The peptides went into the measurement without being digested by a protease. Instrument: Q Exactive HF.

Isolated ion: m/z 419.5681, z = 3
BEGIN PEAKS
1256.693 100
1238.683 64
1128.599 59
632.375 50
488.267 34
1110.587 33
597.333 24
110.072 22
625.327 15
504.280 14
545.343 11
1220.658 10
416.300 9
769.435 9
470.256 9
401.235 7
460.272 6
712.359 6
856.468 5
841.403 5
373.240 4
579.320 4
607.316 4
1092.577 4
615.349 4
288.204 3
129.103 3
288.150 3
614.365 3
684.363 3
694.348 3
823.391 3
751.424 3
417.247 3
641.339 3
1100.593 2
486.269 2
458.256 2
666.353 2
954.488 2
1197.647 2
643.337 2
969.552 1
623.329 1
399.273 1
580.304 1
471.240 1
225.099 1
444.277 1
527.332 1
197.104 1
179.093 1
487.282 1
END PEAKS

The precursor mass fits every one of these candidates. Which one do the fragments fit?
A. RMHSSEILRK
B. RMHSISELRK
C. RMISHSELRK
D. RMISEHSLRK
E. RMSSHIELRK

C
The b and y ions that match come to 7 for A, 11 for B, 15 for C, 11 for D and 9 for E.

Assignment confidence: 0.99
Assigned peaks:
110.072: immonium H
129.103: y1-H2O
197.104: int SH-CO
225.099: int SH
288.150: b2
373.240: a3
399.273: y3-NH3
401.235: b3
416.300: y3
460.272: a4
470.256: b4-H2O
471.240: b4-NH3
486.269: int SELR
488.267: b4
527.332: y4-H2O
545.343: y4
597.333: a5
607.316: b5-H2O
614.365: y5-H2O
615.349: y5-NH3
625.327: b5
632.375: y5
684.363: a6
694.348: b6-H2O
712.359: b6
751.424: y6-H2O
769.435: y6
823.391: b7-H2O
841.403: b7
856.468: y7
954.488: b8
969.552: y8
1092.577: b9-H2O
1100.593: y9
1110.587: b9
1256.693: parent